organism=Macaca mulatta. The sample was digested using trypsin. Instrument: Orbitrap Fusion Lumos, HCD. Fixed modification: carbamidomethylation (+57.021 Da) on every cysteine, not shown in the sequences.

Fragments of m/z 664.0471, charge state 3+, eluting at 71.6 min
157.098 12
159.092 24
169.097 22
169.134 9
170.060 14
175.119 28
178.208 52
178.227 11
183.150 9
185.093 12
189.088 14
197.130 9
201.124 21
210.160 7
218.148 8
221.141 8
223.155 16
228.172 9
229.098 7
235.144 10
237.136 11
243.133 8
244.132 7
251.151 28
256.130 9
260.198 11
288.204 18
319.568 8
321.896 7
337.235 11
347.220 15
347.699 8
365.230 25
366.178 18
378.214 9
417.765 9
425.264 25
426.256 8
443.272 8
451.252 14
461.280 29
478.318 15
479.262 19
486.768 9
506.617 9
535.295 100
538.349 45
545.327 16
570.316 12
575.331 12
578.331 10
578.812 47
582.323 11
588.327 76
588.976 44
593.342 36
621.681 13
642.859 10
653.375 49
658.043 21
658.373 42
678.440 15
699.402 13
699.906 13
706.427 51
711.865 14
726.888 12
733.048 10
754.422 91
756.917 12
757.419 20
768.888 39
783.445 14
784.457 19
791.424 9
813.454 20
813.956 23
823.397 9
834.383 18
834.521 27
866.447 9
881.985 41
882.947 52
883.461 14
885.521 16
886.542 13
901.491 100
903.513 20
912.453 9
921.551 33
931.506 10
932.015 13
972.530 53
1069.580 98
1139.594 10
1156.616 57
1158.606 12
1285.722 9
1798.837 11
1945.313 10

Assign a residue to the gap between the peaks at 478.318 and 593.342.
A residue mass of 115.027, that of aspartate (D), matches the observed gap of 115.024.

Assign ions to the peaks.
mz,ion
901.49,y7
535.30,y9 2+
1069.58,y9
754.42,y6
588.33,y15 3+
1156.62,y10
972.53,y8
706.43,b6
653.38,y5
578.81,y10 2+
538.35,y4
658.37,precursor-NH3 3+
881.99,y15 2+
593.34,b5
921.55,b8
461.28,b8 2+
175.12,y1
251.15,int HL
834.52,b7
365.23,b3
425.26,y3
813.96,y14 2+ 13C
169.10,int PA
658.04,precursor-H2O 3+
813.45,y14 2+
757.42,y13 2+ 13C
479.26,int HLDI
366.18,int HLD
288.20,y2
223.16,int HL-CO
545.33,b10 2+
347.22,b3-H2O
478.32,b4
783.45,b14 2+
451.25,y7 2+
699.91,y12 2+ 13C
699.40,y12 2+
575.33,b5-H2O
756.92,y13 2+
185.09,int SP
157.10,int SP-CO
237.14,int VH
337.24,a3
1139.59,y10-NH3
642.86,y11 2+
417.77,b7 2+
486.77,y8 2+
228.17,b2
256.13,int SPA
210.16,b2-H2O

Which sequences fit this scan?
KVHLDIKSPAFTDLHLR
Posterior probability: 99%
Competing matches: none